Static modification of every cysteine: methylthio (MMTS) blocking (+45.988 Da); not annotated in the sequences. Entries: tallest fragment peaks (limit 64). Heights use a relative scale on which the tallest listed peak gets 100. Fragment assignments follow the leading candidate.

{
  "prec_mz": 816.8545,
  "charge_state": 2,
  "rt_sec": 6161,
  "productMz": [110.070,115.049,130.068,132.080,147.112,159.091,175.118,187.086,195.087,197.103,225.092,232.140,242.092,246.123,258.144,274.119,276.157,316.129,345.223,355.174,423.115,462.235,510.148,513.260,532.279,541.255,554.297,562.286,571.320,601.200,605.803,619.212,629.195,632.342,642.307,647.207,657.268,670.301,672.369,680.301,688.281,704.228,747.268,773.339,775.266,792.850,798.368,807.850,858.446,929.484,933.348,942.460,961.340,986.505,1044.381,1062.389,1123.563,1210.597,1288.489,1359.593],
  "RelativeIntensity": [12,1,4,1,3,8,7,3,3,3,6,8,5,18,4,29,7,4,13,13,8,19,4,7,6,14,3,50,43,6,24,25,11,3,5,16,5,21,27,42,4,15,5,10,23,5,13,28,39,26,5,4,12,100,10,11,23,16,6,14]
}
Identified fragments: imm. H 110.070, imm. W 159.091, y1 175.118, internal HG 195.087, y2 232.140, a2 246.123, b2 274.119, y3 345.223, b3 423.115, b4 510.148, y5-NH3 554.297, y10 2+ 562.286, y5 571.320, y11 2+ 605.803, a5 619.212, b5-H2O 629.195, b5 647.207, y6 672.369, y12 2+ 680.301, b6 704.228, a7 747.268, y13 2+ 773.339, b7 775.266, precursor-H2O 2+ 807.850, y7 858.446, y8 929.484, a8 933.348, b8 961.340, y9 986.505, b9-H2O 1044.381, b9 1062.389, y10 1123.563, y11 1210.597, b11 1288.489, y12 1359.593
Proposed peptides:
  SWCSHGAWTPELGR 0.99
Modifications: only the fixed ones | Chemical formula: C71H101N21O20S2 | Calculated monoisotopic mass: 1631.6973 Da | Cleavages seen: 12 of 13 | Order not shown by the fragments: P10-E11

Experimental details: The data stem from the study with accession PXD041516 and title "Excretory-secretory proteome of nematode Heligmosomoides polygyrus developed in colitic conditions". The sample originates from Heligmosomoides polygyrus bakeri. Recorded for this sample: material: excretory-secretory products; time: L4 stage (6 days post infection). The digest was prepared with trypsin. The instrument was LTQ Orbitrap Elite.